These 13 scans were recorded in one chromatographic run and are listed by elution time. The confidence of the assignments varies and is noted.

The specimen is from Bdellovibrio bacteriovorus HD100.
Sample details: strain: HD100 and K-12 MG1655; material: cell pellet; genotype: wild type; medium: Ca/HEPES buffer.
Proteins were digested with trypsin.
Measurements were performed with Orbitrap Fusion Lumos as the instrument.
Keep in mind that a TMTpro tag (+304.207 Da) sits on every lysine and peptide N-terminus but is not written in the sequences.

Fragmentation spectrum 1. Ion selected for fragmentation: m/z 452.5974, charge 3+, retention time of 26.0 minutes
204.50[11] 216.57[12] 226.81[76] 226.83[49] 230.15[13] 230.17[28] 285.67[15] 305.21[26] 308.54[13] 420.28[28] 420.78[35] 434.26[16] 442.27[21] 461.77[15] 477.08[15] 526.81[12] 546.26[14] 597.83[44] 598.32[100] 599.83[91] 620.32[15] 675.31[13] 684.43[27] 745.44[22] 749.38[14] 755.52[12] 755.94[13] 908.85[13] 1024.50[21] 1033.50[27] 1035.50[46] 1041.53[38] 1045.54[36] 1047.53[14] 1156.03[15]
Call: unassigned

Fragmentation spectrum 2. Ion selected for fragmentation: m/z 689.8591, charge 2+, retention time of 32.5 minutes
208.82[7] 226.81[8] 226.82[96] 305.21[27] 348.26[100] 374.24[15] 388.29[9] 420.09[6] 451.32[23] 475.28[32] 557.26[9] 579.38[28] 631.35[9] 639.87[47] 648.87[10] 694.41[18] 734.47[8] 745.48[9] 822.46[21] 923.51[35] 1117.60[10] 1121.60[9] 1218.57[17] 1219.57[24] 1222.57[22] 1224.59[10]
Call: unknown

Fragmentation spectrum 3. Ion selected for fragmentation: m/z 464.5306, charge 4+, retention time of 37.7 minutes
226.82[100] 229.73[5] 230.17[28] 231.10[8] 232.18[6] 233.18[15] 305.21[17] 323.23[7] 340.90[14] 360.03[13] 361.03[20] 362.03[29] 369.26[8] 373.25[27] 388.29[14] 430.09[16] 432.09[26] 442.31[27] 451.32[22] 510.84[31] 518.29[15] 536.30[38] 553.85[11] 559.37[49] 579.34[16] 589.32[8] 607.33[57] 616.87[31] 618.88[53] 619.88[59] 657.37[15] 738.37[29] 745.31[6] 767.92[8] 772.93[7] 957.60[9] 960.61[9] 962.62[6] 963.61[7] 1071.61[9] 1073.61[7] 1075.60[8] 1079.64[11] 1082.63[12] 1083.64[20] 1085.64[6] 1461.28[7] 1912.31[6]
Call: GSSAMPHKK
Confidence in the match: 95%
Peak labels: {"whole tag": 305.21, "y3+++": 340.90, "y4+++": 373.25, "y2++": 442.31, "y1+": 451.32, "y3++": 510.84, "b3-H2O+": 518.29, "b3+": 536.30, "y4++": 559.37, "a4+": 579.34, "b4-H2O+": 589.32, "b4+": 607.33, "b5+": 738.37}

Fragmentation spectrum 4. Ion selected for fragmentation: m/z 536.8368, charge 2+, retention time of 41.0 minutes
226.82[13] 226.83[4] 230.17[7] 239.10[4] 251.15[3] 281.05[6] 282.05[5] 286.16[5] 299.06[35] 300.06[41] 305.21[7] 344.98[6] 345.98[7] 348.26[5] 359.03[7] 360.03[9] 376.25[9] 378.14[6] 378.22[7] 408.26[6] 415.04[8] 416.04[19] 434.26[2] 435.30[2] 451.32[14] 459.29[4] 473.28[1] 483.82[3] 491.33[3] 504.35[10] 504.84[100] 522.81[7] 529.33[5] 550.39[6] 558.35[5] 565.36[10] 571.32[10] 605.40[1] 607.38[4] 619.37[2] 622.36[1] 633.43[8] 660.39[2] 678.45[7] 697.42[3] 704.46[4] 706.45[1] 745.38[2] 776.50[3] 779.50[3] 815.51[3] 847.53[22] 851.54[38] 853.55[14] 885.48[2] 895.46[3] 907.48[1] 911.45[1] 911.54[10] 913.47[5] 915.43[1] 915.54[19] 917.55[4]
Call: unknown

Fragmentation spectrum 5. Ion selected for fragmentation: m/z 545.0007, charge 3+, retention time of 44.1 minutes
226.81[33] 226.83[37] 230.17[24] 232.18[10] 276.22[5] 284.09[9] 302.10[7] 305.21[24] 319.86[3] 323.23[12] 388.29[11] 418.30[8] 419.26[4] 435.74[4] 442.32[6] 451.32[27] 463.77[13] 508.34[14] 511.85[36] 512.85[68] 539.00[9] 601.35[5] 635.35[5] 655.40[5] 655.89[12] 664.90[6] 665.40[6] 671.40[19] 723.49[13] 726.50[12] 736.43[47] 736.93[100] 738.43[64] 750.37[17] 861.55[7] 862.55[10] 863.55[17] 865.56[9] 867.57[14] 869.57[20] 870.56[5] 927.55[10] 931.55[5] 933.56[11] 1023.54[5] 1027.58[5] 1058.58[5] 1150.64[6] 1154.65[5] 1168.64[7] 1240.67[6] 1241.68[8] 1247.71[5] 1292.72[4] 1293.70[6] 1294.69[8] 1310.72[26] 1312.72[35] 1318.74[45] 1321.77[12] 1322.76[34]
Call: none found

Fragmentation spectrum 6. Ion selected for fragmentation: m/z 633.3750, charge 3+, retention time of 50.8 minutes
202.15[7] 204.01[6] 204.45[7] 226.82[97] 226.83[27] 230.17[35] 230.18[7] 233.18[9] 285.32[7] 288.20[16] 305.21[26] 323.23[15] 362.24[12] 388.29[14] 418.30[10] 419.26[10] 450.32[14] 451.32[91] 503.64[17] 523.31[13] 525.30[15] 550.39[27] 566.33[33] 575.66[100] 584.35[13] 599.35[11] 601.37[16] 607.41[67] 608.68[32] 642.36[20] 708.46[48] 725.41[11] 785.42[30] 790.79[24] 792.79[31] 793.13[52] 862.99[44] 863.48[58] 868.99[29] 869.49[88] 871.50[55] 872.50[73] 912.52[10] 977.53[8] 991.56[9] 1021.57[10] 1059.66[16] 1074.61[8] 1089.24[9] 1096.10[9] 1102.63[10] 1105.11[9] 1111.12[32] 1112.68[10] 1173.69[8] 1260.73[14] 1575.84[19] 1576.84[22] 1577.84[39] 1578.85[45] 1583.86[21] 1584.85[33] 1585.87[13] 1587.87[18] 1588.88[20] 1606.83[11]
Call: GYISNPQNLKR
Confidence in the match: 70%
Peak labels: {"whole tag": 305.21, "b1+": 362.24, "b2+": 525.30, "y2+": 607.41, "b4+": 725.41, "y6+": 1059.66, "y7+": 1173.69, "y8+": 1260.73}

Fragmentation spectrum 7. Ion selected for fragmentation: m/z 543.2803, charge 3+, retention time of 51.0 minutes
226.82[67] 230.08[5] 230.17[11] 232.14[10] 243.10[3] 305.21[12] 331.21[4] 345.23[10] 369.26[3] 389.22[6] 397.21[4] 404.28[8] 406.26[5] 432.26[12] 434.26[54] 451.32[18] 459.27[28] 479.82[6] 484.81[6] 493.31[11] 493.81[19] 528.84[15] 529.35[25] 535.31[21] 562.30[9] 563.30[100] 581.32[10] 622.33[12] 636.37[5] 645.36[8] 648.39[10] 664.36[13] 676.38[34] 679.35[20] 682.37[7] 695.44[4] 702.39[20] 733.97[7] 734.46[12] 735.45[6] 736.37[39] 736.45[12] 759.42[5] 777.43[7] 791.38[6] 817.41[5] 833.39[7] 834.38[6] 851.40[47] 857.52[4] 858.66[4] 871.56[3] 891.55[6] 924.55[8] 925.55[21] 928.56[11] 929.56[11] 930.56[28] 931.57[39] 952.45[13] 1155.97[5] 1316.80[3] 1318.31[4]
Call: EFTEDGGGVTGVR
Confidence in the match: 90%
Peak labels: {"whole tag": 305.21, "y3+": 331.21, "a1+": 406.26, "y4+": 432.26, "b1+": 434.26, "b2+": 581.32, "y7+": 645.36, "b3-H2O+": 664.36, "b3+": 682.37, "y8+": 702.39, "y9+": 817.41}

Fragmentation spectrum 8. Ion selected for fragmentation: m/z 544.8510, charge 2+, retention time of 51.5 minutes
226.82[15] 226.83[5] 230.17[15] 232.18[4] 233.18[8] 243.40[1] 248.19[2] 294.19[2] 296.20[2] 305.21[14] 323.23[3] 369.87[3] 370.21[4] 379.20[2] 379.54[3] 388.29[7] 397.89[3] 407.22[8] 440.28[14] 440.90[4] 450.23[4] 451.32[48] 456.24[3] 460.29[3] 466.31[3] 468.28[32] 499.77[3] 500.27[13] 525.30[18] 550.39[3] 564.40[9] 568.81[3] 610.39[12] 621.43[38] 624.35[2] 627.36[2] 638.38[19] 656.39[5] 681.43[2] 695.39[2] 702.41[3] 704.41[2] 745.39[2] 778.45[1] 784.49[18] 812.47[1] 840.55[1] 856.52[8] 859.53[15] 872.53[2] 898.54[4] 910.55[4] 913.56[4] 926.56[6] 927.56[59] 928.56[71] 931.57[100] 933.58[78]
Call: none found

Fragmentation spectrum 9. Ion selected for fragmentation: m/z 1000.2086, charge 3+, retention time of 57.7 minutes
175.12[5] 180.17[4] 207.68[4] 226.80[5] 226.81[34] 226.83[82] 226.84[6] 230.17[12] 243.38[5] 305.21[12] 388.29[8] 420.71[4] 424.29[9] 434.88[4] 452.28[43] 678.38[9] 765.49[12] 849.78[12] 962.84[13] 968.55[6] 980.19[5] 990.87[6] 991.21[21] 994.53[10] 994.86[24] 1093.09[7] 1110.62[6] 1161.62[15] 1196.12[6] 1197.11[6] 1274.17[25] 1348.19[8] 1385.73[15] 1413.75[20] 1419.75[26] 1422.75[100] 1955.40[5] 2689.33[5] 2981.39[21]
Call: unassigned

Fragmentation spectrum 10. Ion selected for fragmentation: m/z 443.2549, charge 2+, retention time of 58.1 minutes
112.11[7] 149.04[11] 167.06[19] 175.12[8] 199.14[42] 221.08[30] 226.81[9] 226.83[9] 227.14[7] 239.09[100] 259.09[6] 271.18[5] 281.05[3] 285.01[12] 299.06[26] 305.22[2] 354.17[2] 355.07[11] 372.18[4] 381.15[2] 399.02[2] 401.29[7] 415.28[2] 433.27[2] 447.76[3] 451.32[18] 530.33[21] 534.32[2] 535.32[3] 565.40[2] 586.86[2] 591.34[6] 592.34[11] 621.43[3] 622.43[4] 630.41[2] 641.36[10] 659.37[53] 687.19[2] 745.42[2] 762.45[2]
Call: unassigned

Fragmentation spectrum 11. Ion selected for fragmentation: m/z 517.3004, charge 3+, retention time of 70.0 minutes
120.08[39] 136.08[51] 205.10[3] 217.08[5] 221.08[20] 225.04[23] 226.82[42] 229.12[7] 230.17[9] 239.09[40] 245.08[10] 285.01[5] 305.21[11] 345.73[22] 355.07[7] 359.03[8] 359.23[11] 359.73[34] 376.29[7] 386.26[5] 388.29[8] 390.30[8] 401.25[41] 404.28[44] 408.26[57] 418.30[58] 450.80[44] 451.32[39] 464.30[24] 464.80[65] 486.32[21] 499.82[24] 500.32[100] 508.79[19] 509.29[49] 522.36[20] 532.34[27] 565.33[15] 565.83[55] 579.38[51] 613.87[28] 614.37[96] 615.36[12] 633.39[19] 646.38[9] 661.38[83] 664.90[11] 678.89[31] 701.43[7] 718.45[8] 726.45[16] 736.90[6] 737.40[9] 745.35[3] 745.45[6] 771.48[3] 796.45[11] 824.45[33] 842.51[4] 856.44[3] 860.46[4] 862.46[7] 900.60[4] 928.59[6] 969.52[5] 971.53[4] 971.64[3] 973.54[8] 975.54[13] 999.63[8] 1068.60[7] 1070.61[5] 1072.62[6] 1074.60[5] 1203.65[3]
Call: LNEYFGAK
Confidence in the match: 98%
Peak labels: {"Imm-F": 120.08, "Imm-Y": 136.08, "whole tag": 305.21, "a1+": 390.30, "b1+": 418.30, "y1+": 451.32, "y2+": 522.36, "b2+": 532.34, "y3+": 579.38, "a3+": 633.39, "b3+": 661.38, "y4+": 726.45, "a4+": 796.45, "b4+": 824.45}

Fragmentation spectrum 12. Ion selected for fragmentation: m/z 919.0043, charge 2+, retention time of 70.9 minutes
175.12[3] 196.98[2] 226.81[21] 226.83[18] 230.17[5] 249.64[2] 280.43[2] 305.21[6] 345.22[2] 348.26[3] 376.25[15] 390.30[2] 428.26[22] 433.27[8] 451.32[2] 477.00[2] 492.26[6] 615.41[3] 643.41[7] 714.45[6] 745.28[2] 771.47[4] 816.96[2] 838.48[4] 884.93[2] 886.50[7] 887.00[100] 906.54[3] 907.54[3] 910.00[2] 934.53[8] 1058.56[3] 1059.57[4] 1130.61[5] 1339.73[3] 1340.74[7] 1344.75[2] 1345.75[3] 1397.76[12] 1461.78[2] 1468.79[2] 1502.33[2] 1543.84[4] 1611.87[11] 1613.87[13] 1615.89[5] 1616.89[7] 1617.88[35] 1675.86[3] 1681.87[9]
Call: unidentified

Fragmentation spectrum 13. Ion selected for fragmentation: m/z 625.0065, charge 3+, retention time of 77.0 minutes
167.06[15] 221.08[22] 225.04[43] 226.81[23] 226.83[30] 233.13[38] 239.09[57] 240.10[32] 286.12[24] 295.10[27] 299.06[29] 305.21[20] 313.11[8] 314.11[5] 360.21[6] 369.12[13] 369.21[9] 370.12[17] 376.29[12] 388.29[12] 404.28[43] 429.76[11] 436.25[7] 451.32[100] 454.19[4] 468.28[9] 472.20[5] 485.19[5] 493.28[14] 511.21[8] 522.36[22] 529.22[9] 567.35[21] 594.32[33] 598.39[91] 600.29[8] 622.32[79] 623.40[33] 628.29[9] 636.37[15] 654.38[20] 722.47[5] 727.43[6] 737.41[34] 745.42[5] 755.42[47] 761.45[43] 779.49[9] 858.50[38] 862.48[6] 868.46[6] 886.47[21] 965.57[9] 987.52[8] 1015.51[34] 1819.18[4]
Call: VYSTMEPYFK
Confidence in the match: 99%
Peak labels: {"whole tag": 305.21, "a1+": 376.29, "b1+": 404.28, "y4++": 429.76, "y1+": 451.32, "b2+": 567.35, "y2+": 598.39, "b3-H2O+": 636.37, "b3+": 654.38, "a4+": 727.43, "b4-H2O+": 737.41, "b4+": 755.42, "y3+": 761.45, "y4+": 858.50, "b5-H2O+": 868.46, "b5+": 886.47, "b6+": 1015.51}